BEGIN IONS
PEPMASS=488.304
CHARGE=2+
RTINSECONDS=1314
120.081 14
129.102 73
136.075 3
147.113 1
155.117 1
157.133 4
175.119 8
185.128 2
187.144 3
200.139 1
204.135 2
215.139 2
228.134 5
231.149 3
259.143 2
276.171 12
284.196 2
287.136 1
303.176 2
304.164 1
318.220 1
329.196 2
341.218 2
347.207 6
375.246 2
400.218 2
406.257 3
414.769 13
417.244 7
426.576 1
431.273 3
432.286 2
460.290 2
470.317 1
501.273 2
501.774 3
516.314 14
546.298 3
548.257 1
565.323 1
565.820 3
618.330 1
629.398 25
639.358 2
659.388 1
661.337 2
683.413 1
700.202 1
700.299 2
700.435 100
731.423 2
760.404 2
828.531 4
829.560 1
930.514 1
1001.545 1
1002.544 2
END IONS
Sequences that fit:
- FKALVLER (secure, 99%)
Formula: C46H78N12O11
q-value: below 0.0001
Source protein: Pyruvate, phosphate dikinase (Amuc_1974, B2UNS1)
Residues: 208-215
Species: Akkermansia muciniphila
Order not shown by the fragments: none
Fragment assignments: 120.081 = immonium F, 157.133 = int AL-CO, 175.119 = y(1), 185.128 = int AL, 200.139 = int KA, 259.143 = b(2)-NH3, 276.171 = b(2), 284.196 = int ALV, 287.136 = y(2)-NH3, 304.164 = y(2), 329.196 = b(3)-H2O, 347.207 = b(3), 400.218 = y(3)-NH3, 406.257 = y(7)-NH3++, 414.769 = y(7)++, 417.244 = y(3), 460.290 = b(4), 516.314 = y(4), 629.398 = y(5), 683.413 = y(6)-NH3, 700.435 = y(6), 828.531 = y(7)

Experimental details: Sample organism: Akkermansia muciniphila ATCC BAA-835. Experimental condition: strain: MucT (ATCC BAA-835); material: cells; medium: basal medium; treatment: vehicle control; time: 12 h. Digested with trypsin. The peptide ions were fragmented by HCD; the mass spectrometer was Orbitrap Exploris 480.